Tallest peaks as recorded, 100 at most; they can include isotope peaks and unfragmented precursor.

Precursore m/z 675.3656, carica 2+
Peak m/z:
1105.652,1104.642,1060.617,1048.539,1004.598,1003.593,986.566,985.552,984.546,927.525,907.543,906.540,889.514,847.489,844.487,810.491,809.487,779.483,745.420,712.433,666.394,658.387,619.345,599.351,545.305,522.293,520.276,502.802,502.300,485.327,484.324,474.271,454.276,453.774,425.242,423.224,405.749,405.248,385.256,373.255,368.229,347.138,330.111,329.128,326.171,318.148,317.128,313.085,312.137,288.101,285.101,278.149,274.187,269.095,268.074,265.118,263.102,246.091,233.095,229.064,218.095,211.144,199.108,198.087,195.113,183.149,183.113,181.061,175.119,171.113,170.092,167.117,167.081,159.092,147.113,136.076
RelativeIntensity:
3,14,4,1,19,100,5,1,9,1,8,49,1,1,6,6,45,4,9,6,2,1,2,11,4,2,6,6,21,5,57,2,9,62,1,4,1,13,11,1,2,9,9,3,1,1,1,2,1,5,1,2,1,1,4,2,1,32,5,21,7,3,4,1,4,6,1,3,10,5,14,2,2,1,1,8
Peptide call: NMTPPPLDVPLR
ID confidence: confident
Elemental formula: C60H100N16O17S
Calculated mass: 1348.7173 Da
Precursor error: -0.5 ppm
Matched intensity: 85%
Source protein: non-specific serine/threonine protein kinase (KK1_042697, A0A151R110)
Protein positions: 910-921
Taxon: Cajanus cajan
Observed mass: 1348.717 Da
Peaks accounted for:
175.119  y1
385.256  y3
484.324  y4
599.351  y5
712.433  y6
809.487  y7
405.248  y7²⁺
906.540  y8
453.774  y8²⁺
1003.593  y9
502.300  y9²⁺
1104.642  y10
246.091  b2
347.138  b3
368.229  y3-NH3
889.514  y8-NH3
986.566  y9-NH3
229.064  b2-NH3
329.128  b3-H2O
330.111  b3-NH3
218.095  a2
167.117  int PP-CO
171.113  int TP-CO
183.149  int PL-CO
195.113  int PP
199.108  int TP
211.144  int PL
233.095  int MT
326.171  int PLD
423.224  int PPLD
425.242  int PLDV
520.276  int PPPLD
522.293  int PPLDV
619.345  int PPPLDV
405.749  y7²⁺+i
454.276  y8²⁺+i
485.327  y4+i
502.802  y9²⁺+i
810.491  y7+i
907.543  y8+i
1004.598  y9+i
1105.652  y10+i

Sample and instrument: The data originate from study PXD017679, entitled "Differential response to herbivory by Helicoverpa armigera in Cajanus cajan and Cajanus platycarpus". Source species: Cajanus cajan. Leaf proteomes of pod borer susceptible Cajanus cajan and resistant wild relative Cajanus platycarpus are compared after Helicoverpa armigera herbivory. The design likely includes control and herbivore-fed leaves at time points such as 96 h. Sample conditions: material: leaf. The protein sample was treated with trypsin for digestion. Measurements were performed with Q Exactive HF as the instrument.